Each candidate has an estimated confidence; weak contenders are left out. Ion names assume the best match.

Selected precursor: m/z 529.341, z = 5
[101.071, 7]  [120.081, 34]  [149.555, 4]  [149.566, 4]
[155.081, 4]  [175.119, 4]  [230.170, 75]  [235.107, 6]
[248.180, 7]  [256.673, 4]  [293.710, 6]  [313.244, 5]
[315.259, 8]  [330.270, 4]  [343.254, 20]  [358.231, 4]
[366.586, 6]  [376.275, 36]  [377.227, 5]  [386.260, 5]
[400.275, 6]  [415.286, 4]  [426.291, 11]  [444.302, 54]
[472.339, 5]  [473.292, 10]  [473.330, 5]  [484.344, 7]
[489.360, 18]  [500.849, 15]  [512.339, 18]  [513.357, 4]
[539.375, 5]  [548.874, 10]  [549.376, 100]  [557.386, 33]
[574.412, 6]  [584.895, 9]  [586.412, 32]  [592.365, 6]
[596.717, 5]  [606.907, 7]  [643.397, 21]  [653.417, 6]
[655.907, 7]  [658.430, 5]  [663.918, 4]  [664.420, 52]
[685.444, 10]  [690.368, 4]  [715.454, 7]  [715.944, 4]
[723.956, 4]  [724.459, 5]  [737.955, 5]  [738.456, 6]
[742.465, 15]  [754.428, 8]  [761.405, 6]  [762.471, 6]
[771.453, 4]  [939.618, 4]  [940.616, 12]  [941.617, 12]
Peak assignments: 549.376 [y6(2+)], 230.170 [tag ion], 444.302 [b2], 664.420 [b8(2+)], 376.275 [y1], 120.081 [imm. F], 557.386 [b3], 586.412 [y3], 643.397 [internal GLK(tmt)D], 343.254 [b1], 512.339 [internal PGK(tmt)], 489.360 [y2], 742.465 [b5], 500.849 [y5(2+)], 426.291 [b2-18], 473.292 [internal K(tmt)D], 685.444 [b4], 584.895 [y7(2+)], 315.259 [a1], 101.071 [imm. Q], 606.907 [b7(2+)], 655.907 [b8-17(2+)], 366.586 [y6(3+)], 653.417 [y12(3+)], 293.710 [y3(2+)], 738.456 [b9(2+)+i], 724.459 [b5-18], 539.375 [b3-18], 472.339 [y4(2+)], 596.717 [y10(3+)], 658.430 [y8(2+)], 737.955 [b9(2+)], 155.081 [internal PG], 415.286 [internal GK(tmt)], 715.944 [y9(2+)]
Sequence: (tmt)-LTIQGLK(tmt)DFAPGK(tmt)PLK(tmt) [almost certain]
Modified residues: a TMT 6/10/11-plex tag on the N-terminus, a TMT 6/10/11-plex tag on K7, a TMT 6/10/11-plex tag on K13 and a TMT 6/10/11-plex tag on K16
Elemental formula: C113[13C]16H216N24[15N]4O29
Monoisotopic mass: 2641.6706 Da
Intensity explained: 80%

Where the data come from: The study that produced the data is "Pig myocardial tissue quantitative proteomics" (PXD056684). Origin (species): Sus scrofa domesticus. Recorded for this sample: strain: Large White; material: myocardial tissue. Digestion enzyme: trypsin. Precursors were fragmented using HCD; instrument: Orbitrap Fusion.